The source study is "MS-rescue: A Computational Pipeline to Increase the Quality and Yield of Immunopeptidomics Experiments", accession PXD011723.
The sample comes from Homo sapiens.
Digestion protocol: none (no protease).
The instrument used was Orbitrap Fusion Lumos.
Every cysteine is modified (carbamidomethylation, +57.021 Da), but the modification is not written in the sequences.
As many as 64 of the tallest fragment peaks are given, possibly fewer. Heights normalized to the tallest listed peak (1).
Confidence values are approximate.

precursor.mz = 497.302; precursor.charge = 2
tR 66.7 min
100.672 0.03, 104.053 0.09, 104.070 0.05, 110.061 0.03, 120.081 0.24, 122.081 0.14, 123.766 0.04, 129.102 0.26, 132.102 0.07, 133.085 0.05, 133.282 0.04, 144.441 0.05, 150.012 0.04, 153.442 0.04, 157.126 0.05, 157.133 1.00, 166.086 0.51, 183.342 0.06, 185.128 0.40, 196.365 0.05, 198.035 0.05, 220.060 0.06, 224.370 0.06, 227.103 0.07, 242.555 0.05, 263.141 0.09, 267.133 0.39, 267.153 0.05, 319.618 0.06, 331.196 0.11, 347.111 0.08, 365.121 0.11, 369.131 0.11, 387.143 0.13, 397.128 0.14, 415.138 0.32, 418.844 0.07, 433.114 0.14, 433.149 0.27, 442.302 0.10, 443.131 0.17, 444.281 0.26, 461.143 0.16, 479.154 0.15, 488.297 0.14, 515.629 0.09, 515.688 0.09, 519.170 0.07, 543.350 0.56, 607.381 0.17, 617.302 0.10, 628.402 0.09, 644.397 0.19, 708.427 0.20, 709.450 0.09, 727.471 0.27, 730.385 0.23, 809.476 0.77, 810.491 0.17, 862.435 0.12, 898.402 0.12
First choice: ALTTKLVTF (confident, 99%)
Modified residues: none; Molecular formula: C47H80N10O13; Monoisotopic mass: 992.5906 Da; Intensity explained: 47%; Protein: Ketimine reductase mu-crystallin (CRYM, Q14894); Observed mass: 992.589 Da; Residues the ladder does not order: A1-L2, K5-L6
Peak identities:
100.672 0.03 <unassigned>, 104.053 0.09 <unassigned>, 104.070 0.05 <unassigned>, 110.061 0.03 <unassigned>, 120.081 0.24 <Imm-F>, 122.081 0.14 <unassigned>, 123.766 0.04 <unassigned>, 129.102 0.26 <unassigned>, 132.102 0.07 <unassigned>, 133.085 0.05 <unassigned>, 133.282 0.04 <unassigned>, 144.441 0.05 <unassigned>, 150.012 0.04 <unassigned>, 153.442 0.04 <unassigned>, 157.126 0.05 <unassigned>, 157.133 1.00 <a2>, 166.086 0.51 <y1>, 183.342 0.06 <unassigned>, 185.128 0.40 <b2>, 196.365 0.05 <unassigned>, 198.035 0.05 <unassigned>, 220.060 0.06 <unassigned>, 224.370 0.06 <unassigned>, 227.103 0.07 <unassigned>, 242.555 0.05 <unassigned>, 263.141 0.09 <unassigned>, 267.133 0.39 <y2>, 267.153 0.05 <unassigned>, 319.618 0.06 <unassigned>, 331.196 0.11 <int TTK>, 347.111 0.08 <unassigned>, 365.121 0.11 <unassigned>, 369.131 0.11 <unassigned>, 387.143 0.13 <unassigned>, 397.128 0.14 <unassigned>, 415.138 0.32 <unassigned>, 418.844 0.07 <unassigned>, 433.114 0.14 <unassigned>, 433.149 0.27 <unassigned>, 442.302 0.10 <int TKLV>, 443.131 0.17 <unassigned>, 444.281 0.26 <int LTTK>, 461.143 0.16 <unassigned>, 479.154 0.15 <unassigned>, 488.297 0.14 <prec-H2O(2+)>, 515.629 0.09 <unassigned>, 515.688 0.09 <unassigned>, 519.170 0.07 <unassigned>, 543.350 0.56 <unassigned>, 607.381 0.17 <y5>, 617.302 0.10 <unassigned>, 628.402 0.09 <b6>, 644.397 0.19 <unassigned>, 708.427 0.20 <y6>, 709.450 0.09 <unassigned>, 727.471 0.27 <b7>, 730.385 0.23 <unassigned>, 809.476 0.77 <y7>, 810.491 0.17 <unassigned>, 862.435 0.12 <unassigned>, 898.402 0.12 <unassigned>